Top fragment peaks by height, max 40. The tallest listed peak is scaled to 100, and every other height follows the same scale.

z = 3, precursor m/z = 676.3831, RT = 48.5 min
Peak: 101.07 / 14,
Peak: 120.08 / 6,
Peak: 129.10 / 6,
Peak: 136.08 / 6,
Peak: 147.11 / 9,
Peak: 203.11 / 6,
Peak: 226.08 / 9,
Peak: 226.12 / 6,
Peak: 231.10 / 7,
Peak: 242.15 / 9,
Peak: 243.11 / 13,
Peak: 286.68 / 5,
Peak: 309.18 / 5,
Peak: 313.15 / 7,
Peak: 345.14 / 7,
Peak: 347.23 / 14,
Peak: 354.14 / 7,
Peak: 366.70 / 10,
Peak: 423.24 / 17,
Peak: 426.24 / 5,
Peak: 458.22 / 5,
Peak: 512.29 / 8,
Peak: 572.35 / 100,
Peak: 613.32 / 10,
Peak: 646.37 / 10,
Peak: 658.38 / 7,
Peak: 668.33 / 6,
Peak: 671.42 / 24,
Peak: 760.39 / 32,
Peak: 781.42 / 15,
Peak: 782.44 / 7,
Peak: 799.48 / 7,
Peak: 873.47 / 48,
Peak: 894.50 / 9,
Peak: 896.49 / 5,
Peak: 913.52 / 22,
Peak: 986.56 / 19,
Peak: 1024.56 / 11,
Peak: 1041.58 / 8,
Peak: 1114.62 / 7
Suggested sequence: LAYHQFIIQNQVPQSLK [99%]
Mods: none
Theoretical neutral mass: 2026.1000 Da
Observed mass: 2026.127 Da
Order not fixed by the main ion series: L1-Q5, P13-Q14, S15-L16
Peak annotations: 101.07 [Imm-Q]; 120.08 [Imm-F]; 129.10 [y1-H2O]; 136.08 [Imm-Y]; 147.11 [y1]; 226.12 [internal PQ]; 242.15 [internal IQ]; 243.11 [internal QN]; 286.68 [y5++]; 313.15 [internal PQS]; 347.23 [y3]; 426.24 [internal PQSL]; 512.29 [y9-H2O++]; 572.35 [y5]; 613.32 [b5]; 671.42 [y6]; 760.39 [b6]; 782.44 [y7-NH3]; 799.48 [y7]; 873.47 [b7]; 896.49 [y8-NH3]; 913.52 [y8]; 986.56 [b8]; 1024.56 [y9-NH3]; 1041.58 [y9]; 1114.62 [b9]
Another precursor seems to contribute: TENLILATDAYK/2 at m/z 676.37, with 231.10 [b2]; 345.14 [b3]; 668.33 [y6]; 781.42 [y7]; 894.50 [y8]

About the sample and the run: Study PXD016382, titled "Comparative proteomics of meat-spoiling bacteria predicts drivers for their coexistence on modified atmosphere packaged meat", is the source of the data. Recorded for this sample: material: bacterial cells; medium: meat simulation medium; time: exponential growth phase. The enzyme used for digestion was trypsin. Instrument: Q Exactive HF-X, HCD.